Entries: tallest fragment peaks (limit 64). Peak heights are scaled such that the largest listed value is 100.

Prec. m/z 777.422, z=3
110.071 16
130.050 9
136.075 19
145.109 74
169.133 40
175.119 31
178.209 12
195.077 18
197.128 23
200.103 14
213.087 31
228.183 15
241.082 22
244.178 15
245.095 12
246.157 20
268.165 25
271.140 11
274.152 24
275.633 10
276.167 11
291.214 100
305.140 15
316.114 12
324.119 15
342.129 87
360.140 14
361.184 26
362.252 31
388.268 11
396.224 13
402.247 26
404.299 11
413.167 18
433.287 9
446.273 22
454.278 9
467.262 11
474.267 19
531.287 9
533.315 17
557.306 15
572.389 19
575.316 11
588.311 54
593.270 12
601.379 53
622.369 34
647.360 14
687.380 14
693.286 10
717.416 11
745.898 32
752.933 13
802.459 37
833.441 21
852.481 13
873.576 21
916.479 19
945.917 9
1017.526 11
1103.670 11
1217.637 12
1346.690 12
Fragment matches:
mz,ion
291.214,y1
342.129,b3-H2O
145.109,tag ion
601.379,y5
362.252,y2
268.165,int. APV
241.082,b2-H2O
873.576,y6
413.167,b4-H2O
360.140,b3
396.224,int. PVAQ
852.481,y15^2
752.933,y13^2
1103.670,y8
271.140,int. AQA
717.416,y12^2
467.262,int. PVAQA
433.287,y3
130.050,b1
Rank 1: [Acetyl]-SETAPVAQAASTATEK[iTRAQ4plex]PAAAK[iTRAQ4plex]
Match confidence: confident, 99%
Modified residues: acetylation on the N-terminus, an iTRAQ 4-plex tag on K16 and an iTRAQ 4-plex tag on K21 | Formula: C94[13C]6H168N26[15N]2O35 | Calculated mass: 2329.2369 Da | Share of listed intensity explained: 39% | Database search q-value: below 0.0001 | Source protein: Histone H1.1 (H1-1, P43275) | Organism: Mus musculus | Precursor neutral mass: 2329.244 Da | Residues whose order the peaks leave open: E2-T3, A4-V6, A7-Q8, A10-A13, T14-E15, P17-A18

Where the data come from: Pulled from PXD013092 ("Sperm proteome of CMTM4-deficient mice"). The sample material stems from Mus musculus. Sample details: material: sperm; itraq mix: Cmtm4 knockout and wild type. Digestion of the proteins employed trypsin. Which instrument? Q Exactive.